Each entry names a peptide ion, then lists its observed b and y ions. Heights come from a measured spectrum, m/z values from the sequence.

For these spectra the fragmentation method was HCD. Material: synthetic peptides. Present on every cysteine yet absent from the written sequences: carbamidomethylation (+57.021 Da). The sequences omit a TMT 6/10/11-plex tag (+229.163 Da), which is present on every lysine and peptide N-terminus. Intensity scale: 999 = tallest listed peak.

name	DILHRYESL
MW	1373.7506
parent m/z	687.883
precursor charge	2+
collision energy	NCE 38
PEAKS
[110.07, 296] [immonium H], [132.10, 49] [y1], [219.13, 99] [y2], [345.20, 999] [b1], [354.72, 173] [b4 2+],
[432.77, 370] [b5 2+], [458.28, 469] [b2], [514.30, 74] [b6 2+], [571.37, 728] [b3], [578.82, 493] [b7 2+],
[622.34, 148] [b8 2+], [667.34, 148] [y5], [708.42, 296] [b4], [804.40, 222] [y6], [917.48, 247] [y7],
[1030.57, 370] [y8]
$$$$

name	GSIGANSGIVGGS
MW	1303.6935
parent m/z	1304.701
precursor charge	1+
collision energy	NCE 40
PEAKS
[287.19, 320] [b1], [374.22, 999] [b2], [487.31, 380] [b3], [544.33, 649] [b4], [615.37, 260] [b5],
[729.41, 310] [b6], [816.44, 190] [b7], [873.46, 330] [b8], [986.55, 40] [b9]
$$$$

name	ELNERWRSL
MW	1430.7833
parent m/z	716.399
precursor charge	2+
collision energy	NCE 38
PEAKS
[132.10, 42] [y1], [219.13, 69] [y2], [359.21, 597] [b1], [375.24, 166] [y3], [436.25, 250] [b5 2+],
[472.30, 180] [b2], [480.75, 83] [y7 2+], [537.30, 458] [y8 2+], [561.31, 236] [y4], [607.34, 999] [b7 2+],
[650.85, 513] [b8 2+], [715.38, 402] [b4], [717.42, 361] [y5], [846.46, 55] [y6], [871.48, 83] [b5],
[1057.56, 69] [b6], [1073.59, 111] [y8]
$$$$

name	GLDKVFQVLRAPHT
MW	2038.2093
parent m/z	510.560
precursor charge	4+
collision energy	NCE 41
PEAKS
[120.07, 130] [y1], [257.12, 70] [y2], [287.19, 30] [b1], [354.18, 50] [y3], [400.28, 100] [b2],
[425.21, 20] [y4], [436.78, 989] [b4 2+], [486.32, 999] [b5 2+], [515.30, 330] [b3], [539.01, 919] [b10 3+],
[559.85, 450] [b6 2+], [562.69, 250] [b11 3+], [581.32, 30] [y5], [595.04, 160] [b12 3+], [623.88, 350] [b7 2+],
[640.72, 40] [b13 3+], [673.42, 180] [b8 2+], [694.40, 70] [y6], [729.96, 120] [b9 2+], [793.47, 60] [y7],
[808.01, 20] [b10 2+], [820.48, 20] [y12 2+], [843.53, 10] [b11 2+], [921.53, 60] [y8], [1068.59, 30] [y9]
$$$$

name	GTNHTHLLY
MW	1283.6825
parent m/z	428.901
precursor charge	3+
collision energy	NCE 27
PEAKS
[182.08, 350] [y1], [295.17, 80] [y2], [320.17, 20] [b4 2+], [370.70, 70] [b5 2+], [388.24, 10] [b2],
[439.23, 999] [b6 2+], [495.77, 609] [b7 2+], [502.28, 70] [b3], [552.31, 120] [b8 2+], [639.34, 70] [b4],
[740.39, 180] [b5], [877.45, 20] [b6]
$$$$

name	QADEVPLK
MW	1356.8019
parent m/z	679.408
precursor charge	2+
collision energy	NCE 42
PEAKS
[358.23, 529] [b1], [376.28, 649] [y1], [429.27, 190] [b2], [489.36, 110] [y2], [544.29, 889] [b3],
[586.41, 999] [y3], [673.34, 939] [b4], [685.48, 100] [y4], [772.40, 280] [b5], [814.52, 40] [y5],
[869.46, 20] [b6], [929.55, 20] [y6], [982.54, 20] [b7], [1000.59, 30] [y7]
$$$$

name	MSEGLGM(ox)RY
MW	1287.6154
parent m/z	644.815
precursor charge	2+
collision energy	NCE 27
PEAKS
[361.21, 500] [b1], [554.28, 999] [b8 2+], [577.29, 999] [b3], [712.34, 500] [y6], [747.39, 999] [b5],
[804.41, 500] [b6]
$$$$

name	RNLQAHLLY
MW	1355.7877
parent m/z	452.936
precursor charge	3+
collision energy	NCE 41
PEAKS
[182.08, 190] [y1], [193.64, 20] [b1 2+], [250.66, 50] [b2 2+], [295.17, 30] [y2], [307.20, 100] [b3 2+],
[371.23, 999] [b4 2+], [386.27, 60] [b1], [406.75, 629] [b5 2+], [475.28, 599] [b6 2+], [500.31, 40] [b2],
[531.82, 40] [b7 2+], [613.40, 130] [b3], [741.46, 529] [b4], [812.49, 969] [b5], [949.55, 60] [b6]
$$$$

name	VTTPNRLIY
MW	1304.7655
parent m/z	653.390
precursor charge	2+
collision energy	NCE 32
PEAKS
[182.08, 40] [y1], [295.17, 90] [y2], [329.24, 410] [b1], [430.29, 190] [b2], [449.77, 709] [b6 2+],
[506.31, 370] [b7 2+], [531.33, 709] [b3], [562.85, 729] [b8 2+], [564.35, 40] [y4], [678.39, 20] [y5],
[742.43, 120] [b5], [775.45, 340] [y6], [876.49, 210] [y7], [977.54, 999] [y8], [1011.61, 30] [b7]
$$$$